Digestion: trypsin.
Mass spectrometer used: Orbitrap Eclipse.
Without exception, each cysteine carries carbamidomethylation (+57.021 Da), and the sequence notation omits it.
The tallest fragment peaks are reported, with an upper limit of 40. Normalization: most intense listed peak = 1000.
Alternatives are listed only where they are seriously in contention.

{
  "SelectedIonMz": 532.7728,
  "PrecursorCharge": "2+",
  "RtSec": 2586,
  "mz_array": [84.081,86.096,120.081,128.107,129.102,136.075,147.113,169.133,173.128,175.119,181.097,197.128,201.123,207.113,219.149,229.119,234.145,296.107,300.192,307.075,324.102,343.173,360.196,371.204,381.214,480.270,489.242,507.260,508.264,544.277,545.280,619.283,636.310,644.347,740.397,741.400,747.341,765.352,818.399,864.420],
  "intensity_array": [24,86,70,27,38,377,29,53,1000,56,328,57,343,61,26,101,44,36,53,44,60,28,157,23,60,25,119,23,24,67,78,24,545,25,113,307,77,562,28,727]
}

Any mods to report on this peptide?
No, none to report.

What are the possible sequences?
{"SIVEFENAR": "almost certain"}

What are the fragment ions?
* 173.128 = a2
* 864.420 = y7
* 765.352 = y6
* 636.310 = y5
* 201.123 = b2
* 360.196 = y3
* 489.242 = y4
* 229.119 = internal VE
* 86.096 = imm. L/I
* 747.341 = y6-H2O
* 120.081 = imm. F
* 175.119 = y1
* 300.192 = b3
* 343.173 = y3-NH3
* 619.283 = y5-NH3